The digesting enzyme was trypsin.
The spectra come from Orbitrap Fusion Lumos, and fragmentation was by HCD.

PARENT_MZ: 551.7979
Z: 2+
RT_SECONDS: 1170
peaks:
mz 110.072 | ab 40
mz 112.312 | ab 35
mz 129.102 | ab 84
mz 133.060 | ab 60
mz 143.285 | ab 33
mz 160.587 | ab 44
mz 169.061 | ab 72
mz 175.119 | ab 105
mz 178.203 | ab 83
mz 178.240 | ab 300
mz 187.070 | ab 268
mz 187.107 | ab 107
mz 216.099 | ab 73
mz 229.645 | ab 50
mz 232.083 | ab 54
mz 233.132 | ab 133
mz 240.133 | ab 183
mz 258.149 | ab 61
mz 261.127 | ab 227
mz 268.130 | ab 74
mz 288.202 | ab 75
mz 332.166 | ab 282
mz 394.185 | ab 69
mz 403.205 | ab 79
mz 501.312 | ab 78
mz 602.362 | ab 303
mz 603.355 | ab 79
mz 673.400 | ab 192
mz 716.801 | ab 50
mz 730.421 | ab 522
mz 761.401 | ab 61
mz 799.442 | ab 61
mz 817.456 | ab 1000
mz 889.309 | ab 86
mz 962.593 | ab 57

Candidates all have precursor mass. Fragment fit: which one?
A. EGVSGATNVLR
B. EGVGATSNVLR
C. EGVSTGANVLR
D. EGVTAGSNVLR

The answer is A, EGVSGATNVLR. The matched b and y ions number 8 for A, 5 for B, 6 for C and 5 for D.

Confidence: 99%
Peak identities:
169.061 b2-18
175.119 y1
187.070 b2
187.107 internal VS
216.099 internal TN
268.130 b3-18
288.202 y2
501.312 y4
602.362 y5
673.400 y6
730.421 y7
799.442 y8-18
817.456 y8